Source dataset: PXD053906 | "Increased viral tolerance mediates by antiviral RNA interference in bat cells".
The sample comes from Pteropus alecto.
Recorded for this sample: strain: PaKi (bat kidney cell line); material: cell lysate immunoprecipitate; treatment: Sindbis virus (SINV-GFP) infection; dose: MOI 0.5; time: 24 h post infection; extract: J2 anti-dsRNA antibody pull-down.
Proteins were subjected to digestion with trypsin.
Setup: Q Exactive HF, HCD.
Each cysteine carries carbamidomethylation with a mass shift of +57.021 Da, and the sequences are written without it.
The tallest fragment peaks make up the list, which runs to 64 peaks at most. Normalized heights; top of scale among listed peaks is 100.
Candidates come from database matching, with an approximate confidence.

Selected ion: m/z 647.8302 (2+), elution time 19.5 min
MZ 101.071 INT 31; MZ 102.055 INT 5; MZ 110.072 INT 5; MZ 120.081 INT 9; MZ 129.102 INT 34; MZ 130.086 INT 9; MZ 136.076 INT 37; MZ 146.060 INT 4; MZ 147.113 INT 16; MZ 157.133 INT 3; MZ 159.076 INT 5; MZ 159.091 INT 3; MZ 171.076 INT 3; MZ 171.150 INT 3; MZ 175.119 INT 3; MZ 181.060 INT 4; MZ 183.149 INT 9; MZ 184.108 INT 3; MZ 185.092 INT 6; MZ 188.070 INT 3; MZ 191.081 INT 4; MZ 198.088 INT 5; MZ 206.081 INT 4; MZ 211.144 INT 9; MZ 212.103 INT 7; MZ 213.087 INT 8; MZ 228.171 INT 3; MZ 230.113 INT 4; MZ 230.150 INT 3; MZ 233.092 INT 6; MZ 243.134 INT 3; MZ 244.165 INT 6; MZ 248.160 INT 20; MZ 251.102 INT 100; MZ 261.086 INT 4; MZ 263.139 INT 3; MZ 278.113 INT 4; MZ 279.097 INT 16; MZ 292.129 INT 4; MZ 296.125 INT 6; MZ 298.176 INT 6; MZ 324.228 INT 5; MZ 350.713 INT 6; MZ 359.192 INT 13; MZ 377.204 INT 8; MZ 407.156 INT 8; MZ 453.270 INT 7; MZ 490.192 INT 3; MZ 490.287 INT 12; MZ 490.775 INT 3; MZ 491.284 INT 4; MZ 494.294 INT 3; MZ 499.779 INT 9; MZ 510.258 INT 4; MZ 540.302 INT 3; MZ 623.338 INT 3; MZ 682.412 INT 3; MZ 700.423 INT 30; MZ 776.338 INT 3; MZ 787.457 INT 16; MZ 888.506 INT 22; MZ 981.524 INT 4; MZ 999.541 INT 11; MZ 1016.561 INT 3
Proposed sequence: DYQTSPLLETK
ID confidence: secure, 99%
Modified residues: none; Formula: C57H91N13O21; Calculated monoisotopic mass: 1293.6452 Da; Error: +0.5 ppm; Source protein: Scinderin (PAL_GLEAN10021783, L5KNQ4); Position in protein: 598-608; Species: Pteropus alecto; Observed mass: 1293.646 Da; Order not shown by the fragments: D1-Y2, P6-L7
Matched peaks:
a2 251.102
immonium Y 136.076
y1-18 129.102
immonium Q 101.071
y6 700.423
y8 888.506
y2 248.160
y1 147.113
y7 787.457
b2 279.097
y3-18 359.192
y4 490.287
y9-17 999.541
PL internal 211.144
y9-18^2 499.779
y1-17 130.086
PL-28 internal 183.149
y3 377.204
b3 407.156
PLLE internal 453.270
QT-18 internal 212.103
SP internal 185.092
y6^2 350.713
SPL internal 298.176
immonium E 102.055
PLL internal 324.228
QT internal 230.113
b2-18 261.086
YQ internal 292.129
b4-18 490.192
y6-18 682.412
y2-18 230.150
LE internal 243.134
y9 1016.561